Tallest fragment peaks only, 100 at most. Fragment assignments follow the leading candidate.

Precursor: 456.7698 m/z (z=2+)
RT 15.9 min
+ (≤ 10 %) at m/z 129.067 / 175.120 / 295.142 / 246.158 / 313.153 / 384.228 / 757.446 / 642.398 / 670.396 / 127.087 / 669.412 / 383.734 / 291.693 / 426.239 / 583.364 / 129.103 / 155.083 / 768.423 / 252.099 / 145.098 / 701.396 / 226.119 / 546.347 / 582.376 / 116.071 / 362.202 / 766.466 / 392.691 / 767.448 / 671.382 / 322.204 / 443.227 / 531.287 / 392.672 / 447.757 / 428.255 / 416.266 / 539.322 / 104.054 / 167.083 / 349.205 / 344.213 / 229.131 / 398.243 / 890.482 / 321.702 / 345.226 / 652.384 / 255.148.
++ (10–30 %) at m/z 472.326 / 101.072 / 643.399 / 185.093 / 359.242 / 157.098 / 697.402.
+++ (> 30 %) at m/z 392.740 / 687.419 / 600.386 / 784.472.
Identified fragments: 175.120: y1, 246.158: y2, 359.242: y3, 472.326: y4, 600.386: y5, 687.419: y6, 344.213: y6^2, 784.472: y7, 392.740: y7^2, 428.255: y8^2, 129.067: b2, 226.119: b3, 313.153: b4, 229.131: y2-17, 583.364: y5-17, 669.412: y6-18, 670.396: y6-17, 766.466: y7-18, 767.448: y7-17, 383.734: y7-18^2, 384.228: y7-17^2, 295.142: b4-18, 101.072: a2, 157.098: int. PS-28, 167.083: int. PS-18, 185.093: int. PS, 426.239: int. PSQL, 539.322: int. PSQLL
Best match: GAPSQLLAR 99%
Calculated mass: 911.5189 Da; Mass error: +6.8 ppm; Cleavages seen: 8 of 8; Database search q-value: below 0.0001; Neutral mass: 911.525 Da

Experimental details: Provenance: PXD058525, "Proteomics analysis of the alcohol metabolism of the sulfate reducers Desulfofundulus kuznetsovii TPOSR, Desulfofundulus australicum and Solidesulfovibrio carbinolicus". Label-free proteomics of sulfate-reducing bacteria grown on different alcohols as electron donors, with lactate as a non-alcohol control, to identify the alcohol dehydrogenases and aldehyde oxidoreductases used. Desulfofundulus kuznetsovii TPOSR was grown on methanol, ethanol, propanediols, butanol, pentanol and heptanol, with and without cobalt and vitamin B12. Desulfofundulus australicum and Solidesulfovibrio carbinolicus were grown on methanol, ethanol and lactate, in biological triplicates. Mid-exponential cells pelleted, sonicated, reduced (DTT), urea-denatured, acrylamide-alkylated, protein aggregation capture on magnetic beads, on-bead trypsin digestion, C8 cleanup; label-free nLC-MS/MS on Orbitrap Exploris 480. Experimental condition: material: cells; genotype: wild type; treatment: electron donor: ethanol; dose: 20 mM; medium: sulfate basal medium with cobalt and vitamin B12; time: mid-exponential phase. Digestion protease: trypsin. Instrument: Orbitrap Exploris 480 (fragmentation by HCD).